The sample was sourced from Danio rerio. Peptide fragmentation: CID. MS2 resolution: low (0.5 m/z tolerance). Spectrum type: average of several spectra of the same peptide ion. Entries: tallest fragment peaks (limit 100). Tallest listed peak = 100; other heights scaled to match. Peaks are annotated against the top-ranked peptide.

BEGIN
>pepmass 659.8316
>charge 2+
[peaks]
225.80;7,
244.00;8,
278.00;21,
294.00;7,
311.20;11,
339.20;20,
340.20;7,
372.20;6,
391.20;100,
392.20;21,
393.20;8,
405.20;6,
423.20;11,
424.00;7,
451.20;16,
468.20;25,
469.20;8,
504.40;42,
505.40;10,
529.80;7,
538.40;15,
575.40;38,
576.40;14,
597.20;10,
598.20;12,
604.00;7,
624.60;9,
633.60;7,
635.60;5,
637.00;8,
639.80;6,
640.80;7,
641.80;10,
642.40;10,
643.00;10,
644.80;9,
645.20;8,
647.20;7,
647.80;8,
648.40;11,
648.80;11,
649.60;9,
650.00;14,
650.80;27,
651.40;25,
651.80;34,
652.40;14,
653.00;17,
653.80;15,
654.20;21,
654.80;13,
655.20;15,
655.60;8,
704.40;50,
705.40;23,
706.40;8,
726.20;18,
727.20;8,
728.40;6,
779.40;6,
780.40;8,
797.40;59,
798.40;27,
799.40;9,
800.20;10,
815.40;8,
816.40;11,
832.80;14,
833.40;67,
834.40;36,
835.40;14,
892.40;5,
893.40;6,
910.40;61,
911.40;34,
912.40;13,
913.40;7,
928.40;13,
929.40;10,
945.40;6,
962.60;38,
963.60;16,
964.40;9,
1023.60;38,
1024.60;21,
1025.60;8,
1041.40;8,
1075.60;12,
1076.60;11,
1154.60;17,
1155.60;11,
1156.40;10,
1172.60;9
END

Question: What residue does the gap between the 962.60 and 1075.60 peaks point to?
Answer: Difference 113.00, in line with leucine or isoleucine (L/I) (residue mass 113.08).

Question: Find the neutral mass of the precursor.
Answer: Multiplying (m/z − 1.00728) by 2 gives a neutral mass of 1317.649 Da.

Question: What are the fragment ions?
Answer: y3 at 391.20, y4 at 504.40, y5 at 575.40, y6 at 704.40, y7 at 833.40, y8 at 962.60, y9 at 1075.60, y9 2+ at 538.40, b2 at 244.00, b8 at 928.40, y7-NH3 at 816.40, y8-NH3 at 945.40, b3-H2O at 339.20, b4-H2O at 468.20, b5-H2O at 597.20, b5-NH3 at 598.20, b6-H2O at 726.20, b7-H2O at 797.40, b8-H2O at 910.40, b10-H2O at 1154.60, b7 or y7-H2O at 815.40, b10 or y10-NH3 at 1172.60, prec-H2O 2+ at 650.80, prec-NH3 2+ at 651.80, y3 13C at 392.20, y4 13C at 505.40, y5 13C at 576.40, y6 13C at 705.40, b6-H2O 13C at 727.20, b7-H2O 13C at 798.40, y7 13C at 834.40, b8-H2O 13C at 911.40, y8 13C at 963.60, b10-H2O 13C at 1155.60

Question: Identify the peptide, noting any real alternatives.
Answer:
  ENLEEEAILMK (0.99)

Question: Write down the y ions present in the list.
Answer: y3, y4, y5, y6, y7, y8 and y9.

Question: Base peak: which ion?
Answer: The identity of the m/z 391.20 peak is y3: the last 3 residues (LMK), charge 1+.

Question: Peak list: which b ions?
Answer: b2 and b8.